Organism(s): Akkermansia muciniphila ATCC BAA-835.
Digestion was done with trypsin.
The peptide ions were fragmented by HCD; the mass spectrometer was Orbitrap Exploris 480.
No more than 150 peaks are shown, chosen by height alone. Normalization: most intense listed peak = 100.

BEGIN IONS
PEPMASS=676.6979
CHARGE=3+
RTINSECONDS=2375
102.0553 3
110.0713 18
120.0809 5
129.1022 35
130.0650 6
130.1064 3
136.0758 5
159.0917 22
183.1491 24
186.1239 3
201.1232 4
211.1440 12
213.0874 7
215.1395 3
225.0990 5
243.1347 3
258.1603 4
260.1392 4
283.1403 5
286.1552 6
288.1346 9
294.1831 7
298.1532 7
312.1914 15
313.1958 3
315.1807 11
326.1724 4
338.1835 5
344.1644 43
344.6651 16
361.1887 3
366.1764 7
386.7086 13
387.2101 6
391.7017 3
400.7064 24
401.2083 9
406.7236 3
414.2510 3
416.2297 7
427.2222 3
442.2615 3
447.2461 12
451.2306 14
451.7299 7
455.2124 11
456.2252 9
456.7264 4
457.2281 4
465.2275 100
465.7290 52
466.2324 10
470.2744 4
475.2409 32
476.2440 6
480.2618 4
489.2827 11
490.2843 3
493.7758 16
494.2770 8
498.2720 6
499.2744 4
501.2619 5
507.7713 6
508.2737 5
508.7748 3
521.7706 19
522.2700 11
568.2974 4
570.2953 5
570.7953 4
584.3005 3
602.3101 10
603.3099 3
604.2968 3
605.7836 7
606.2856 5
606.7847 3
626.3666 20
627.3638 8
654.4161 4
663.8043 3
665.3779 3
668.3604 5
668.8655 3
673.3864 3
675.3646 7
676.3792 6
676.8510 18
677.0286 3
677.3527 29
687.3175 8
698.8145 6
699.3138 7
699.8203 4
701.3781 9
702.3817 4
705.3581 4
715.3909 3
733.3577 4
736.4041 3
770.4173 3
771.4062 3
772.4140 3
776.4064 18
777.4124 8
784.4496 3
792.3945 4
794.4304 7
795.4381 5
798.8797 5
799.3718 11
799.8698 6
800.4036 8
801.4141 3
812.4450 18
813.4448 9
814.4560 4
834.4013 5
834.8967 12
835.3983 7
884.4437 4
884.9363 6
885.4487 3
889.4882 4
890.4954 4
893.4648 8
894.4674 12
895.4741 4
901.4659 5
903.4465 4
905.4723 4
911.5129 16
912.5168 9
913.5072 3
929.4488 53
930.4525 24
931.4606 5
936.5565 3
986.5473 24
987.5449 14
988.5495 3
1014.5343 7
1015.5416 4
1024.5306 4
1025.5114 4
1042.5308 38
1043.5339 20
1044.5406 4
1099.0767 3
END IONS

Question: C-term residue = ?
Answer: The residue is glycine (G).

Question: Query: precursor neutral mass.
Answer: 2027.072 Da, calculated as (m/z − 1.00728) × 3.

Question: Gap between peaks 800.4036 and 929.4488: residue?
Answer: Between the peaks lies a gap of 129.0452, matching glutamate (E), for which the residue mass is 129.0426.

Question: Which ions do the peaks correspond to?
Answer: y3 (361.1887) | y4 (489.2827) | y6 (776.4064) | y7 (889.4882) | y8 (986.5473) | y8^2 (493.7758) | b2 (225.0990) | b3 (338.1835) | b4 (475.2409) | b6 (687.3175) | b6^2 (344.1644) | b7 (800.4036) | b7^2 (400.7064) | b8 (929.4488) | b8^2 (465.2275) | b9 (1042.5308) | b9^2 (521.7706) | b10^2 (570.2953) | b7-H2O^2 (391.7017) | b8-H2O^2 (456.2252) | b9-H2O (1024.5306) | b12-H2O^2 (668.3604) | a4 (447.2461) | a7 (772.4140) | precursor^2 (1014.5343) | int. IP-CO (183.1491) | int. SL (201.1232) | int. IP (211.1440) | int. PD (213.0874) | int. IT (215.1395) | int. IE (243.1347) | int. WV-CO (258.1603) | int. TW-CO (260.1392) | int. WV (286.1552) | int. TW (288.1346) | int. PIT-H2O (294.1831) | int. PIT (312.1914) | int. WK (315.1807) | int. PDI (326.1724) | int. KWV (414.2510) | int. TWK (416.2297) | int. PDIE (455.2124) | int. PITW (498.2720) | int. WKW (501.2619) | int. PDIEI (568.2974) | int. TWKW (602.3101) | int. PITWK (626.3666) | int. PITWKW (812.4450) | imm E (102.0553) | imm H (110.0713) | imm W (159.0917) | int. PIT iso1 (313.1958) | b6^2 iso1 (344.6651) | b7^2 iso1 (401.2083) | b8-H2O^2 iso1 (456.7264) | b8-H2O^2 iso2 (457.2281) | b8^2 iso1 (465.7290) | b8^2 iso2 (466.2324) | b4 iso1 (476.2440) | y4 iso1 (490.2843) | y8^2 iso1 (494.2770) | int. PITW iso1 (499.2744) | b9^2 iso1 (522.2700) | b10^2 iso1 (570.7953) | int. TWKW iso1 (603.3099) | b12-H2O^2 iso1 (668.8655) | y6 iso1 (777.4124) | b7 iso1 (801.4141) | int. PITWKW iso1 (813.4448) | y7 iso1 (890.4954) | b8 iso1 (930.4525) | b8 iso2 (931.4606) | y8 iso1 (987.5449) | y8 iso2 (988.5495) | b9 iso1 (1043.5339) | b9 iso2 (1044.5406)

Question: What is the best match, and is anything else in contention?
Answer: HSLHPDIEIPITWKWVG
Estimated probability: 99%

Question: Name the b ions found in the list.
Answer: b2, b3, b4, b6, b7, b8, b9 and b10.

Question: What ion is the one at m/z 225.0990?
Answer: At m/z 225.0990 the ion is b2, which denotes the first 2 residues (HS), charge 1+.

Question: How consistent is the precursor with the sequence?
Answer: theoretical_mz=676.6949; error=+4.4 ppm.